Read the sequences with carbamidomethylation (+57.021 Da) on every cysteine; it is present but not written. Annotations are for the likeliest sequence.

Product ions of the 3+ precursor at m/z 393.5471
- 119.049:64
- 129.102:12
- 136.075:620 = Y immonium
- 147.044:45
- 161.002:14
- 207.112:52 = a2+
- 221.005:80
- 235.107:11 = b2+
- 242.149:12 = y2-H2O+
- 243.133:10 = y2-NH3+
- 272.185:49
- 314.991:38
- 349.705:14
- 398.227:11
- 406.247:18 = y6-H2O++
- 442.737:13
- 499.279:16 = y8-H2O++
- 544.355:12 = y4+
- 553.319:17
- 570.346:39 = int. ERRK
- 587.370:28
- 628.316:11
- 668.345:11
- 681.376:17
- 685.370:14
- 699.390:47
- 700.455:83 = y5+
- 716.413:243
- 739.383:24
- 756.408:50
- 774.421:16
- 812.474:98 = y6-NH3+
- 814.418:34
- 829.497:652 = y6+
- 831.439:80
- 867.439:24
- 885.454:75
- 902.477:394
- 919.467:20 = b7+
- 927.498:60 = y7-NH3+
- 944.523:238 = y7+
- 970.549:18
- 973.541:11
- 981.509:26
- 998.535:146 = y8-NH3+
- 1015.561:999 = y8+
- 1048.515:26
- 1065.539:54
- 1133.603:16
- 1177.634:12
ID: YADERRKQL
Assignment confidence: 99%
Modifications: none | Error: -0.8 ppm | Bond coverage: 6 of 8 | Stretches of unproven order: R6-K7, Q8-L9

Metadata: Sample conditions: organism: Homo sapiens infected with Mycobacterium bovis BCG; strain: THP-1; material: macrophage-like cells (PMA-differentiated); treatment: infection with BCG-GFP; extract: HLA class I-bound peptides (W6/32 immunoprecipitation); fraction: pooled odd HPLC fractions. The peptides went into the measurement without being digested by a protease. The instrument was Orbitrap Fusion Lumos.